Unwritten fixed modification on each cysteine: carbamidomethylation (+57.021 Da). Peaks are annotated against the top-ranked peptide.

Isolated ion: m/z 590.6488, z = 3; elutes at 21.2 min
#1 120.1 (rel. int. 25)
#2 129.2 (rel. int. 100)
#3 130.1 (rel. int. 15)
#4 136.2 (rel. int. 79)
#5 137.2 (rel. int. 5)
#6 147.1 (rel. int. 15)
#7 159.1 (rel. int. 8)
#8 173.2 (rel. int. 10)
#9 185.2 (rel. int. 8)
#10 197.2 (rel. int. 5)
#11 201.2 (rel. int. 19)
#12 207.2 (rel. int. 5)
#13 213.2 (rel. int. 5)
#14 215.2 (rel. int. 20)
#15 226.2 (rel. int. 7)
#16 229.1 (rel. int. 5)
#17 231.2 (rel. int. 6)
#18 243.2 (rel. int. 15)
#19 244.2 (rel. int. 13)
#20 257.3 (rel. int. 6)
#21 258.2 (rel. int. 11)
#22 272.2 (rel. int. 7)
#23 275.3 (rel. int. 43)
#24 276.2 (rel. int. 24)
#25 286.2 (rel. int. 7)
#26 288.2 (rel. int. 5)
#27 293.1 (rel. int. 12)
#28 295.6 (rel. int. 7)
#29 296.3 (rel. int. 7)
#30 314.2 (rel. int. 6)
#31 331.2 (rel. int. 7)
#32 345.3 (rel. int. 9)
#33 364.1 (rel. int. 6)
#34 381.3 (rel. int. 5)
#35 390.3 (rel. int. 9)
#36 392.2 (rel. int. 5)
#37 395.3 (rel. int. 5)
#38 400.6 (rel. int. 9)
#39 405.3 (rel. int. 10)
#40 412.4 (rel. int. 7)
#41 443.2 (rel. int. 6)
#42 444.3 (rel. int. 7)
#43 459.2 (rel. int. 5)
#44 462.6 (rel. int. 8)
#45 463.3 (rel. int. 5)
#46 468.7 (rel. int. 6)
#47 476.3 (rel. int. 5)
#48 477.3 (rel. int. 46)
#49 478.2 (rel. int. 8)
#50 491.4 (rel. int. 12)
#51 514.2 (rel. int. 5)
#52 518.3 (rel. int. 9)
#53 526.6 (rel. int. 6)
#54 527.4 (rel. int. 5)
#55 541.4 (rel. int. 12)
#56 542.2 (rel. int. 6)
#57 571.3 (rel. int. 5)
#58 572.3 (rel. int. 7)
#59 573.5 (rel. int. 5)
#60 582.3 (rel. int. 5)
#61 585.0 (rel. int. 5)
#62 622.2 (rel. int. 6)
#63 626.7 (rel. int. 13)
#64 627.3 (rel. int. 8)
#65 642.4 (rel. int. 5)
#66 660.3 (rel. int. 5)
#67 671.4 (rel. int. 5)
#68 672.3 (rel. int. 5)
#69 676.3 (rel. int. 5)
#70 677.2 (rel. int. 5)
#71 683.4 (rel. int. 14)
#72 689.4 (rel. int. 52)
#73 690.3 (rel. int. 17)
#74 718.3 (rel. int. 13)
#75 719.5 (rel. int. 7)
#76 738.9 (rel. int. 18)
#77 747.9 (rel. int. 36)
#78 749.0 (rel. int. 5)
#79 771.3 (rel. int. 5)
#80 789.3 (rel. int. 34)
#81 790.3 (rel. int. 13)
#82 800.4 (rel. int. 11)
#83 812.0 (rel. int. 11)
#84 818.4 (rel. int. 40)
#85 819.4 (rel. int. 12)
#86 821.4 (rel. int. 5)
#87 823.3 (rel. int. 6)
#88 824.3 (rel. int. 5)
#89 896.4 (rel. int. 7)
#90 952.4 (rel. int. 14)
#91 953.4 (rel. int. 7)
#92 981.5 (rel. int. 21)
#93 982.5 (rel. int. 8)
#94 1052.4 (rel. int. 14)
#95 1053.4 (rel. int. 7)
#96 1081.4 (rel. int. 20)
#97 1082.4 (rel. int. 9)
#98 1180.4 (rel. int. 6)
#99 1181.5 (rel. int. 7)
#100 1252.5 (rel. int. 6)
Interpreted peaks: 120.1 = Imm-F, 136.2 = Imm-Y, 147.1 = y1, 258.2 = b2-H2O or y2-NH3, 275.3 = y2, 345.3 = y6^2, 390.3 = y3, 395.3 = b7^2, 405.3 = b3, 459.2 = y4-H2O, 477.3 = y4, 478.2 = y4 isotope, 491.4 = y8^2, 518.3 = b4, 541.4 = b9^2, 571.3 = b5-H2O, 626.7 = y11^2, 671.4 = y6-H2O, 683.4 = y12^2, 689.4 = y6, 690.3 = y6 isotope, 718.3 = b6, 719.5 = b6 isotope, 738.9 = y13-H2O^2, 747.9 = y13^2, 771.3 = b7-H2O, 789.3 = b7, 790.3 = b7 isotope, 800.4 = y7-H2O, 812.0 = y14^2, 818.4 = y7, 819.4 = y7 isotope, 952.4 = b8, 953.4 = b8 isotope, 981.5 = y8, 982.5 = y8 isotope, 1052.4 = y9, 1053.4 = y9 isotope, 1081.4 = b9, 1082.4 = b9 isotope, 1181.5 = y10, 1252.5 = y11
Interpretation: FKEIAEAYEVLSDKK
ID confidence: confident, 99%
PTMs: none
Intensity explained: 58%
Bonds covered: 13 of 14
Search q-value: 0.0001
Protein: DnaJ protein homolog 1 (DnaJ-1, Q24133)
Taxon: Drosophila melanogaster
Precursor neutral mass: 1768.925 Da
Residues whose order the peaks leave open: V10-L11

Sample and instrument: The study's record names Drosophila melanogaster and Homo sapiens. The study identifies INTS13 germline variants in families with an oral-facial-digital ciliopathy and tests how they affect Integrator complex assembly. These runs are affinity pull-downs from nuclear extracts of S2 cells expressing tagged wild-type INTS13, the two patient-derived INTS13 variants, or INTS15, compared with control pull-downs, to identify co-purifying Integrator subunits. Sample conditions: strain: S2. The digest was prepared with trypsin. The instrument used was Orbitrap Fusion. Fragment m/z values are accurate only to about 0.5.